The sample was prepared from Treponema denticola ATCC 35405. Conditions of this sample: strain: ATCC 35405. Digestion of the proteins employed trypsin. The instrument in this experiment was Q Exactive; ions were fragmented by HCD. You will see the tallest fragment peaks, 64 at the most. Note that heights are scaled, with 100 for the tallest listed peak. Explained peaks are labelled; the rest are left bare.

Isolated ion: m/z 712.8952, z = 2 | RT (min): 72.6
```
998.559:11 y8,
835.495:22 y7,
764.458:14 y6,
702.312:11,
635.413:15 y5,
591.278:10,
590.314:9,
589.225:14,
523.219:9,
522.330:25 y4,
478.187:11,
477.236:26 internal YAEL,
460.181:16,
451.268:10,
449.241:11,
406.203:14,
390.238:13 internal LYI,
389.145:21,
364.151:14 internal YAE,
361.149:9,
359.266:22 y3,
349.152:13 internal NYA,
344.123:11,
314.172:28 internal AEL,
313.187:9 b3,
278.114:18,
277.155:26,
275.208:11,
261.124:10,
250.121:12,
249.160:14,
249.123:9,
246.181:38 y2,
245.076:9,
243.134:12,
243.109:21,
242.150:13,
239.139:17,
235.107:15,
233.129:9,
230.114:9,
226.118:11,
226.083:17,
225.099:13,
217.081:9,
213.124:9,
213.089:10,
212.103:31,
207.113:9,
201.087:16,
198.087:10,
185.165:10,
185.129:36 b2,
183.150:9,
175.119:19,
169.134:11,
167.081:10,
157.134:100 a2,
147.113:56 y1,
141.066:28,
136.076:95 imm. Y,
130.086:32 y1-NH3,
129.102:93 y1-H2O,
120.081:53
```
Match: ALQNYAELYIVK (very high, 99%)
Modifications: none
Formula: C67H105N15O19
Precursor error: +3.3 ppm
Backbone bonds with an ion: 10 of 11
Protein match: Uncharacterized protein (TDE_0585, Q73Q59)
Position in protein: 611-622
Neutral mass: 1423.776 Da